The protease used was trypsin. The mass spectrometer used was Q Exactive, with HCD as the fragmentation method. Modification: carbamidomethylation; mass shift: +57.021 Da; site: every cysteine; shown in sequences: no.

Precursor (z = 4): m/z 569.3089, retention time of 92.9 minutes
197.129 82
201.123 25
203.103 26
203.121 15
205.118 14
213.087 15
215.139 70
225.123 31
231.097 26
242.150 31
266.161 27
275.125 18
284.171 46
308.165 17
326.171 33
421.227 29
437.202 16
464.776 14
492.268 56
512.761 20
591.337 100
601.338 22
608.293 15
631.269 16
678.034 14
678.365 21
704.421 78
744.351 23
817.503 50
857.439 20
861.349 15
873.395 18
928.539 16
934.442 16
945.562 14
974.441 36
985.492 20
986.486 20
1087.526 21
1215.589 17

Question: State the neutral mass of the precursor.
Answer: Result 2273.206 Da; calc: (m/z − 1.00728) × 4.

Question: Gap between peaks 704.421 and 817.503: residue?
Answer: The peaks are 113.082 apart, matching leucine or isoleucine (L/I) with residue mass 113.084.

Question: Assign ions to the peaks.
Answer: {"y2 +HK": 284.17, "y3 +H": 421.23, "y4 +A": 492.27, "y5 +V": 591.34, "y6 +L": 704.42, "y7 +L": 817.50, "y8 +Q": 945.56, "y15^3": 601.34, "y17^3 +TE": 678.03, "b8": 974.44, "y2-H2O": 266.16, "y8-NH3": 928.54, "y8-NH3^2": 464.78, "b2-H2O": 225.12, "b3-H2O": 326.17, "a2": 215.14, "int. TE-CO": 203.10, "int. TE-H2O": 213.09, "int. TE": 231.10, "int. LQ": 242.15, "int. HH": 275.13, "y17^3 M+1": 678.37}

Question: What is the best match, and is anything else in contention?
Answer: ELTESEREELLQLLVAHHK (0.98)

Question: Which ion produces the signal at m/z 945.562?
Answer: Ion y8 is the peak at m/z 945.562: the last 8 residues (QLLVAHHK), charge 1+.

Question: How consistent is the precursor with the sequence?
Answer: The computed m/z is 569.3077; the error is therefore +2.2 ppm.

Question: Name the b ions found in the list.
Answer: b8.